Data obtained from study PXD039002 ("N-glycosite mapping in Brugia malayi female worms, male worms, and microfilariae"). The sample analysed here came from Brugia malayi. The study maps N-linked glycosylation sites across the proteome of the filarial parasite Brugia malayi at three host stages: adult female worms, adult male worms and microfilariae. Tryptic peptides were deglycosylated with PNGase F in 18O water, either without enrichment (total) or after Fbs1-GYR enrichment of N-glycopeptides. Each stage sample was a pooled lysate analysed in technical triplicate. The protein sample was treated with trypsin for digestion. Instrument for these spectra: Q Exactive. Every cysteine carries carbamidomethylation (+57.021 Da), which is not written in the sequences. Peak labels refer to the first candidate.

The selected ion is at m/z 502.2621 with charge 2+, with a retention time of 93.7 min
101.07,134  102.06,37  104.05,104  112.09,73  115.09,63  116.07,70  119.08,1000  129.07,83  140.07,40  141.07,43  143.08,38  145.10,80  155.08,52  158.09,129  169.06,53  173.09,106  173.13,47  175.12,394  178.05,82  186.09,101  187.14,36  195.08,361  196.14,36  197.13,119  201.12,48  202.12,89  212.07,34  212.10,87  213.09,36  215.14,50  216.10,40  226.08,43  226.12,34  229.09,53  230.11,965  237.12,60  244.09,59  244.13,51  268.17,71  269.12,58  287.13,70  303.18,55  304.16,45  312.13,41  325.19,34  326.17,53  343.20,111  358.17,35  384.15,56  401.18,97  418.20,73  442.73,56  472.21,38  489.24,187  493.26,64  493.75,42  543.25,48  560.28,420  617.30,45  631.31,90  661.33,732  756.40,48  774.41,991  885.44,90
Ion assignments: 101.07 is imm. Q; 102.06 is imm. E; 112.09 is imm. R-NH3; 115.09 is internal-AA-CO; 143.08 is internal-AA; 145.10 is internal-TA-CO; 155.08 is internal-TA-H2O; 158.09 is y1-NH3; 173.09 is internal-TA; 175.12 is y1; 186.09 is internal-AN; 187.14 is internal-LT-CO; 197.13 is internal-LT-H2O; 202.12 is a2; 212.10 is b2-H2O; 213.09 is b2-NH3; 215.14 is internal-LT; 216.10 is internal-NE-CO; 226.08 is internal-NE-H2O; 226.12 is internal-TAA-H2O; 230.11 is b2; 244.09 is internal-NE; 244.13 is internal-TAA; 287.13 is y2-NH3; 304.16 is y2; 325.19 is b3-H2O; 326.17 is b3-NH3; 343.20 is b3; 358.17 is internal-TAAN; 401.18 is y3-NH3; 418.20 is y3; 442.73 is y8-H2O(2+); 472.21 is y4-NH3; 489.24 is y4; 493.26 is p-H2O(2+); 493.75 is p-NH3(2+); 543.25 is y5-NH3; 560.28 is y5; 661.33 is y6; 756.40 is y7-H2O; 774.41 is y7; 885.44 is y8-NH3
Likeliest peptide: TQLTAANER (0.99)
Mods: none
Calculated monoisotopic mass: 1002.5094 Da
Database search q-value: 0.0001
Source protein: Major antigen (Bma-lfi-1.2, A0A4E9EQ38)
Location: 1205-1213
Organism: Brugia malayi
Precursor neutral mass: 1002.510 Da
Residues whose order the peaks leave open: T1-Q2